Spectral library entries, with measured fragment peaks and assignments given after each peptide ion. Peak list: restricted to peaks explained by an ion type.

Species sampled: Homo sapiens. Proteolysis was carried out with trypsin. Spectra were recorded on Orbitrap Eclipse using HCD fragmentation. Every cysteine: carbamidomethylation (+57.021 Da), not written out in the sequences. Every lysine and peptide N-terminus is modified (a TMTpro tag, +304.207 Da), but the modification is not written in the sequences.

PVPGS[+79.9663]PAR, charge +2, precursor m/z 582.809
175.12=105 = y1
305.21=44 = cleaved tag
325.20=18 = y3-H2O
326.18=29 = y3-NH3
343.21=248 = y3
412.23=16 = y4-H3PO4
473.34=92 = a2
501.34=247 = b2
533.82=999 = precursor-H3PO4^2+
566.30=110 = y6-H3PO4
655.41=17 = b4
664.28=14 = y6
665.37=11 = y7-H3PO4
724.43=89 = b5-H3PO4
Confidence in the match: 99%

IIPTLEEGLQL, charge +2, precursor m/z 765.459
242.15=452 = y2-H2O
243.13=327 = y2-NH3
260.16=82 = y2
418.30=498 = b1
441.23=61 = PTLE internal
531.38=999 = b2
627.30=65 = PTLEEG internal
711.47=312 = b4-H2O
729.48=360 = b4
842.57=294 = b5
971.60=76 = b6
1157.67=163 = b8
Confidence in the match: 99%